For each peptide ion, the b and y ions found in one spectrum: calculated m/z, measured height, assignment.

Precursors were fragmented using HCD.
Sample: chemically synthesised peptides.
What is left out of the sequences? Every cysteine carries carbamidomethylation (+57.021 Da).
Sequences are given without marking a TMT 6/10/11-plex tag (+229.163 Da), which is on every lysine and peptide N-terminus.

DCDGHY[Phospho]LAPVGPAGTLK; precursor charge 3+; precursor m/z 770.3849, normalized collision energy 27
345.197[1] b_1,
376.276[8] y_1,
407.671[5] b_5²⁺,
408.263[10] y_6²⁺,
436.774[10] y_7²⁺,
489.360[5] y_2,
529.186[24] b_6²⁺,
534.834[52] y_9²⁺,
570.353[7] y_10²⁺,
585.728[34] b_7²⁺,
590.407[5] y_3,
620.255[5] b_3,
621.247[100] b_8²⁺,
647.429[11] y_4,
669.773[8] b_9²⁺,
677.276[1] b_4,
718.466[2] y_5,
719.307[21] b_10²⁺,
747.818[21] b_11²⁺,
814.335[3] b_5,
815.519[25] y_6,
831.863[4] b_13²⁺,
845.450[2] y_14²⁺,
860.374[2] b_14²⁺,
872.540[25] y_7,
971.609[3] y_8,
1068.661[22] y_9,
1139.699[3] y_10,
1170.449[2] b_7,
1241.486[16] b_8,
1494.629[2] b_11

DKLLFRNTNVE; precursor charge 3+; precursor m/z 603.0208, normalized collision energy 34
148.060[62] y_1,
247.129[36] y_2,
345.197[84] b_1,
351.731[44] b_2²⁺,
361.172[3] y_3,
408.273[50] b_3²⁺,
462.219[2] y_4,
464.815[100] b_4²⁺,
538.349[70] b_5²⁺,
616.400[9] b_6²⁺,
673.421[5] b_7²⁺,
723.945[8] b_8²⁺,
731.933[44] y_10²⁺,
780.967[69] b_9²⁺,
815.539[2] b_3,
830.501[6] b_10²⁺,
879.432[12] y_7,
992.516[9] y_8,
1105.600[8] y_9

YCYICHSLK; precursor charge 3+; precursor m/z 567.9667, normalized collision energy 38
357.229[21] y_4²⁺,
376.276[66] y_1,
393.234[15] b_1,
437.244[7] y_5²⁺,
489.360[57] y_2,
553.264[64] b_2,
563.754[5] b_6²⁺,
576.392[100] y_3,
607.270[7] b_7²⁺,
655.333[2] y_8²⁺,
713.451[22] y_4,
716.328[61] b_3,
829.412[35] b_4,
873.481[11] y_5,
986.565[1] y_6,
989.442[20] b_5

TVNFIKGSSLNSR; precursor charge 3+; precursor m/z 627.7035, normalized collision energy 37
175.119[74] y_1,
262.151[15] y_2,
331.218[75] b_1,
376.194[11] y_3,
430.286[41] b_2,
489.278[12] y_4,
539.314[42] y_8²⁺,
544.329[81] b_3,
576.310[15] y_5,
581.373[73] b_6²⁺,
595.856[33] y_9²⁺,
609.884[24] b_7²⁺,
653.400[46] b_8²⁺,
669.391[32] y_10²⁺,
691.398[79] b_4,
696.916[89] b_9²⁺,
720.363[92] y_7,
726.412[77] y_11²⁺,
753.458[43] b_10²⁺,
775.946[84] y_12²⁺,
804.482[41] b_5,
810.480[66] b_11²⁺,
853.996[100] b_12²⁺,
1077.621[40] y_8,
1190.705[12] y_9,
1337.774[5] y_10,
1451.817[7] y_11

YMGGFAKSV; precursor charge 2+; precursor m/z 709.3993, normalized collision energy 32
393.234[100] b_1,
524.274[48] b_2,
562.376[29] y_3,
581.295[17] b_3,
607.344[70] b_7²⁺,
633.413[28] y_4,
638.317[16] b_4,
650.860[44] b_8²⁺,
780.482[10] y_5,
785.385[21] b_5,
837.503[17] y_6,
856.422[21] b_6,
894.525[57] y_7,
1025.565[54] y_8

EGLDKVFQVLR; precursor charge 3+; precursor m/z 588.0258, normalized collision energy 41
175.119[100] y_1,
288.203[14] y_2,
359.213[27] b_1,
416.234[33] b_2,
501.305[57] b_5²⁺,
529.318[15] b_3,
550.839[60] b_6²⁺,
559.866[55] y_7²⁺,
624.374[63] b_7²⁺,
644.345[59] b_4,
662.398[20] y_5,
688.403[95] b_8²⁺,
702.432[24] y_10²⁺,
737.937[24] b_9²⁺

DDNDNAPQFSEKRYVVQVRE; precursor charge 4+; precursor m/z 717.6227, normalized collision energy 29
148.060[4] y_1,
304.162[2] y_2,
345.197[13] b_1,
460.224[26] b_2,
469.287[63] y_9³⁺,
512.302[2] y_10³⁺,
531.289[4] y_4,
574.267[15] b_3,
590.335[4] y_12³⁺,
630.357[7] y_5,
659.334[11] b_13³⁺,
665.372[100] y_14³⁺,
689.051[15] y_15³⁺,
689.294[59] b_4,
727.066[41] y_16³⁺,
729.425[2] y_6,
746.711[2] b_15³⁺,
765.408[2] y_17³⁺,
767.949[2] y_10²⁺,
811.465[9] y_11²⁺,
822.420[4] b_17³⁺,
841.764[7] y_19³⁺,
855.443[4] b_18³⁺,
874.374[30] b_6,
884.999[11] y_12²⁺,
892.489[4] y_7,
949.028[7] y_13²⁺,
997.555[50] y_14²⁺,
1033.073[4] y_15²⁺,
1462.628[2] b_11

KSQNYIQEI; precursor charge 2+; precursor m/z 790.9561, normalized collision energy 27
132.102[3] y_1,
261.145[1] y_2,
389.203[8] y_3,
458.784[5] b_4²⁺,
502.287[1] y_4,
540.316[26] b_5²⁺,
587.428[4] b_1,
596.858[49] b_6²⁺,
660.887[80] b_7²⁺,
674.460[1] b_2,
725.409[100] b_8²⁺,
802.519[2] b_3,
916.562[2] b_4,
1079.625[6] b_5,
1192.709[14] b_6,
1320.768[2] b_7

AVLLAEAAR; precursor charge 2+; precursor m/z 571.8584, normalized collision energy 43
175.119[100] y_1,
246.156[14] y_2,
301.207[72] b_1,
317.193[55] y_3,
400.276[74] b_2,
446.236[7] y_4,
513.360[94] b_3,
517.273[14] y_5,
626.444[72] b_4,
630.357[15] y_6,
697.481[50] b_5,
743.441[19] y_7,
826.524[29] b_6,
842.509[17] y_8,
897.561[7] b_7

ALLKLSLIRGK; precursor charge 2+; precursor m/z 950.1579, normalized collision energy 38
301.207[100] b_1,
376.276[42] y_1,
414.291[74] b_2,
433.297[36] y_2,
527.375[50] b_3,
589.398[21] y_3,
686.974[17] y_8²⁺,
702.482[10] y_4,
734.013[28] b_9²⁺,
743.516[28] y_9²⁺,
800.058[64] y_10²⁺,
884.633[63] b_4,
902.598[49] y_6,
997.717[35] b_5,
1015.683[59] y_7,
1084.749[24] b_6,
1197.833[17] b_7,
1310.918[12] b_8,
1372.940[41] y_8,
1486.025[29] y_9